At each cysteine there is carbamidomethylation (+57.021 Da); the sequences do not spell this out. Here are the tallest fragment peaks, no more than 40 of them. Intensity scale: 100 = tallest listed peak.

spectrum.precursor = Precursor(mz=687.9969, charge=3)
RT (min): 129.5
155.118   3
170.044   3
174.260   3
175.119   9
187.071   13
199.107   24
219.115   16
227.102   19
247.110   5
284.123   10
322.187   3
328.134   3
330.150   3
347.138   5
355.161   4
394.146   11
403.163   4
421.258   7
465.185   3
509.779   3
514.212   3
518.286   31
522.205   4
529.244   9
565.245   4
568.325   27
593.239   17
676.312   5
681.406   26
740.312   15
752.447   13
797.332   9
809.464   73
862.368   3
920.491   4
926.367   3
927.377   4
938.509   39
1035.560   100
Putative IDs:
1. M(ox)VM(ox)AGAFGETPEGALFVFR [0.99]
PTMs: oxidation on M1 and oxidation on M3 | Molecular formula: C93H140N22O27S2 | Calculated monoisotopic mass: 2060.9700 Da | Error: -0.5 ppm | Matched intensity: 96% | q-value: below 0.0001 | Source protein: YCII-related domain-containing protein (CHLRE_07g325755v5, A8JGZ8) | Residues: 69-87 | Neutral mass: 2060.969 Da | Residues whose order the peaks leave open: M1-V2
Labelled peaks:
1035.560	y9
809.464	y7
938.509	y8
518.286	y9++
568.325	y4
681.406	y5
199.107	internal TP
227.102	internal PE
593.239	b6
219.115	a2
740.312	b7
187.071	internal GE
752.447	y6
394.146	b3
284.123	internal PEG
797.332	b8
175.119	y1
529.244	b6-CH4SO
421.258	y3
347.138	internal M(ox)AGA
247.110	b2
676.312	b7-CH4SO
920.491	y8-H2O
355.161	internal PEGA
522.205	b5
927.377	b9 iso1
565.245	a6
926.367	b9
509.779	y9-NH3++
322.187	y2
465.185	b4
330.150	b3-CH4SO

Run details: The sample was sourced from Chlamydomonas reinhardtii. Recorded for this sample: material: soluble secretome of mating gametes; extract: SDS-PAGE gel slice, tryptic digest. The protease used was trypsin. Instrument used: Orbitrap Fusion.